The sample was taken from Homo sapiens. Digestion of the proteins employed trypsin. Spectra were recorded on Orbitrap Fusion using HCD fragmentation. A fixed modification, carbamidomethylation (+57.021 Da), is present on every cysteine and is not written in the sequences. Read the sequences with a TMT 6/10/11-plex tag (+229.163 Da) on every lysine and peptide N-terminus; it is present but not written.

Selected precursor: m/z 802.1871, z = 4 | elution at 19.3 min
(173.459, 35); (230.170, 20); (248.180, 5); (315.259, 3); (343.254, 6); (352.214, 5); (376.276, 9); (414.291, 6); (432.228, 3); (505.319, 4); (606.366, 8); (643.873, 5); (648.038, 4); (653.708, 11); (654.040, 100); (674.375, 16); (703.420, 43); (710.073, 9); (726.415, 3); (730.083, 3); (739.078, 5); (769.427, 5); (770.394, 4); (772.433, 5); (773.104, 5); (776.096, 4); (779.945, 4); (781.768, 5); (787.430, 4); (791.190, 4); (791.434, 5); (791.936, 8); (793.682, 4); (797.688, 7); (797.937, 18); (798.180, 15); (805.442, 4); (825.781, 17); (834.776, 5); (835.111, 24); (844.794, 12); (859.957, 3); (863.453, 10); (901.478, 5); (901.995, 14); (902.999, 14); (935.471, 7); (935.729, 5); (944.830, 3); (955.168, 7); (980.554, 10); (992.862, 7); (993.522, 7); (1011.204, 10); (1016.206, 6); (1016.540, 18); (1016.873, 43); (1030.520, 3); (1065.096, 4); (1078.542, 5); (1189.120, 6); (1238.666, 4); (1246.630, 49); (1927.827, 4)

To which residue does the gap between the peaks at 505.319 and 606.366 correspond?
The peaks are 101.047 apart, matching threonine (T) with residue mass 101.048.

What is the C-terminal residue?
K, lysine.

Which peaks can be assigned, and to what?
376.28: y1+; 505.32: y2+; 606.37: y3+; 703.42: y4+; 352.21: y4++; 863.45: y5+; 432.23: y5++; 1078.54: y7+; 1246.63: y9+; 859.96: y11++; 726.42: y13+++; 769.43: y14+++; 844.79: y16+++; 955.17: y19+++; 343.25: b1+; 414.29: b2+; 674.38: b4+; 980.55: b11++; 654.04: b11+++; 710.07: b13+++; 739.08: b14+++; 781.77: b15+++; 835.11: b16+++; 315.26: a1+; 797.69: precursor-H2O++++; 797.94: precursor-NH3++++; 230.17: cleaved tag

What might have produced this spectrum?
LAMEPEETKKDPASQCPTEK
Conf.: almost certain